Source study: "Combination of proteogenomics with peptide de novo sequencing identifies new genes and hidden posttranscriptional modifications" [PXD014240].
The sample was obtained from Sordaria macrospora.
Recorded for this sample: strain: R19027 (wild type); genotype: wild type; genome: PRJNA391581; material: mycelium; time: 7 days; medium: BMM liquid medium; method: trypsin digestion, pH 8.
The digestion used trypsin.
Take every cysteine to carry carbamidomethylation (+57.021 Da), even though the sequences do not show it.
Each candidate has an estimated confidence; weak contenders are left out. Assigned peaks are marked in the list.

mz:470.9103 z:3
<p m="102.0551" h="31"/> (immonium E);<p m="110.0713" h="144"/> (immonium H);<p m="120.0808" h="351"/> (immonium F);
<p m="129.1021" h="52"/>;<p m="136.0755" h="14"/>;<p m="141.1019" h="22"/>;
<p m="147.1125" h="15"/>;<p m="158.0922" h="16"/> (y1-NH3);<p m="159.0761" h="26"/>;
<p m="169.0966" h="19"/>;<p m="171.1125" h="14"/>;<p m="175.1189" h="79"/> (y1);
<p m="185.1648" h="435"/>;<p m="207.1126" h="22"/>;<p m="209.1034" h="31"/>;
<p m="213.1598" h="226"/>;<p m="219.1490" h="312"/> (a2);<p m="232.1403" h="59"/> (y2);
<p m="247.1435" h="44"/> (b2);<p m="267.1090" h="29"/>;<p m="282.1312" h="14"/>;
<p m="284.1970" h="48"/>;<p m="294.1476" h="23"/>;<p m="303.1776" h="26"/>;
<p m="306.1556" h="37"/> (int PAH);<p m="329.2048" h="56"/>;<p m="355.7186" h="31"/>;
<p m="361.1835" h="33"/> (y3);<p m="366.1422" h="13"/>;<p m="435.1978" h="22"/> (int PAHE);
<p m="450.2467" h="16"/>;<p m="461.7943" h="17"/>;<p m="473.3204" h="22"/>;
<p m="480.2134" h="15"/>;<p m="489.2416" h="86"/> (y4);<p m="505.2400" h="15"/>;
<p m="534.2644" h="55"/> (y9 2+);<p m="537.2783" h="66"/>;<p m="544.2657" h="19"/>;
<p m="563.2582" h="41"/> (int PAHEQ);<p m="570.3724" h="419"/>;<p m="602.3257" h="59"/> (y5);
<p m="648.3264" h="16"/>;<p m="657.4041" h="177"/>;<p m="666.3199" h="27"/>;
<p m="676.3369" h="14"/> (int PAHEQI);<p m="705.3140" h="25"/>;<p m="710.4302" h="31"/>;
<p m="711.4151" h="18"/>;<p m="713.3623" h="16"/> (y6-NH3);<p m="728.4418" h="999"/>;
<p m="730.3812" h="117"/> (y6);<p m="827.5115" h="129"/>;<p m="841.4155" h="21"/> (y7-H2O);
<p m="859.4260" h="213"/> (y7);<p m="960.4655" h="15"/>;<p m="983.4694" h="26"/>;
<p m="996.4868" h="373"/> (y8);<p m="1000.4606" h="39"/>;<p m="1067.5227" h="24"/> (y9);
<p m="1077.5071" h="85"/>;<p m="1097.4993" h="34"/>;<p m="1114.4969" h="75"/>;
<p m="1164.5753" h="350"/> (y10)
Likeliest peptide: FVPAHEQIQEGR
Chance of being right: 99%
Modified residues: none | Monoisotopic mass: 1409.7052 Da | Precursor mass error: +2.8 ppm | Explained intensity: 42% | Backbone bonds with an ion: 10 of 11 | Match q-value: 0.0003 | Precursor neutral mass: 1409.709 Da